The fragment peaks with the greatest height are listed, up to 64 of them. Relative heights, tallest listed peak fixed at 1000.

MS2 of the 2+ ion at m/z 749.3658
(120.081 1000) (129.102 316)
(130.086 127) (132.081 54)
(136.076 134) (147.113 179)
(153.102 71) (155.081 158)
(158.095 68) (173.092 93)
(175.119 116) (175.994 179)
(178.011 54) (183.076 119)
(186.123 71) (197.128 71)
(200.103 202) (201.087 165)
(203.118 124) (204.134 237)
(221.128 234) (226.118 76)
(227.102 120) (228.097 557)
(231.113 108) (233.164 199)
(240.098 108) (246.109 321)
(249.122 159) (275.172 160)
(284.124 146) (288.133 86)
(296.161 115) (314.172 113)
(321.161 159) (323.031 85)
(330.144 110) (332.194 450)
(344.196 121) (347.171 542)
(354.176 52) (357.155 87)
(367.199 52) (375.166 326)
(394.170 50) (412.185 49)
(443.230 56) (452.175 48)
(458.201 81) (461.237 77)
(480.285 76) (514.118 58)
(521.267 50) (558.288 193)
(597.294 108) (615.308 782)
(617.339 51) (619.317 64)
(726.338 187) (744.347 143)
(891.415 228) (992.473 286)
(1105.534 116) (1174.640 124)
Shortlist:
  SGTFITFEGPEGAGK, confident
Modifications: none; Chemical formula: C67H100N16O23; Calculated monoisotopic mass: 1496.7147 Da; Bonds covered: 12 of 14; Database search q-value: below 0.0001; Protein's organism: Priestia megaterium; Precursor neutral mass: 1496.717 Da
Matched peaks:
120.081  F immonium
129.102  y1-H2O
130.086  y1-NH3
147.113  y1
155.081  internal GP
186.123  y2-H2O
204.134  y2
221.128  internal TF-CO
227.102  internal PE
228.097  b3-H2O
231.113  internal TF-H2O
246.109  b3
249.122  internal TF
275.172  y3
284.124  internal EGP
332.194  y4
375.166  b4-H2O
412.185  internal PEGAG
443.230  y5-H2O
461.237  y5
558.288  y6
597.294  y7-H2O
615.308  y7
726.338  y8-H2O
744.347  y8
891.415  y9
992.473  y10
1105.534  y11

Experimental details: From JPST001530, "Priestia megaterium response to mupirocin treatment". The biological material was derived from Priestia megaterium NBRC 15308 = ATCC 14581. Experimental condition: strain: NBRC 15308 (ATCC 14581). Cleaved with trypsin. MS/MS acquired on Q Exactive.